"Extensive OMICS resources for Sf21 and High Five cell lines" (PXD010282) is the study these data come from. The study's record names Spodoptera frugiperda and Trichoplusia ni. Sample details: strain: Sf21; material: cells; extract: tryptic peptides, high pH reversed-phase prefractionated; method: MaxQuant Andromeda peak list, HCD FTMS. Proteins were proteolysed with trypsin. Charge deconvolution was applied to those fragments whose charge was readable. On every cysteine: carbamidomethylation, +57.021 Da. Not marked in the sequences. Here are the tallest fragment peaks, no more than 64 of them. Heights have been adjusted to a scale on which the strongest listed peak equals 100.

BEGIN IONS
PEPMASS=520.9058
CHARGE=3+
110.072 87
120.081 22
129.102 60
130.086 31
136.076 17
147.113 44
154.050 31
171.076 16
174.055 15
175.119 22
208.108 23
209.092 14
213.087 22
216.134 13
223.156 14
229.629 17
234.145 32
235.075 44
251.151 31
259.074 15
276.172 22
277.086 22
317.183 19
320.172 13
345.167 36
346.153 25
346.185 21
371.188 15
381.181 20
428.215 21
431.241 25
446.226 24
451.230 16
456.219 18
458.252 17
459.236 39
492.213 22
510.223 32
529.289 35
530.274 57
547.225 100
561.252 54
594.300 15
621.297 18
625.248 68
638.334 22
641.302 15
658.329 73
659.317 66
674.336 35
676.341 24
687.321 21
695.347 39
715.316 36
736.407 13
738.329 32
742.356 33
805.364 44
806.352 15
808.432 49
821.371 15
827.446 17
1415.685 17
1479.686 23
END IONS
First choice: QPHLAEM(+15.99)LDEM(+15.99)SK
Match probability: 99%
PTMs: oxidation on M7 and oxidation on M11
Theoretical neutral mass: 1559.6960 Da
Mass error: -0.3 ppm
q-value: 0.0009
Order not fixed by the main ion series: Q1-E6
Fragment assignments:
147.11,y1 +K
234.15,y2 +S
381.18,y3 +M(+15.99)
510.22,y4 +E
625.25,y5 +D
738.33,y6 +L
676.34,b6
129.10,y1-H2O
130.09,y1-NH3
216.13,y2-H2O
317.18,y3-CH4SO
446.23,y4-CH4SO
492.21,y4-H2O
561.25,y5-CH4SO
674.34,y6-CH4SO
821.37,y7-CH4SO
208.11,b2-H2O
209.09,b2-NH3
345.17,b3-H2O
346.15,b3-NH3
458.25,b4-H2O
459.24,b4-NH3
229.63,b4-H2O²⁺
529.29,b5-H2O
530.27,b5-NH3
658.33,b6-H2O
659.32,b6-NH3
805.36,b7-H2O
806.35,b7-NH3
223.16,internal HL-CO
235.08,internal M(+15.99)S
251.15,internal HL
259.07,internal EM(+15.99)-H2O
277.09,internal EM(+15.99)
451.23,internal HLAE
110.07,imm(H)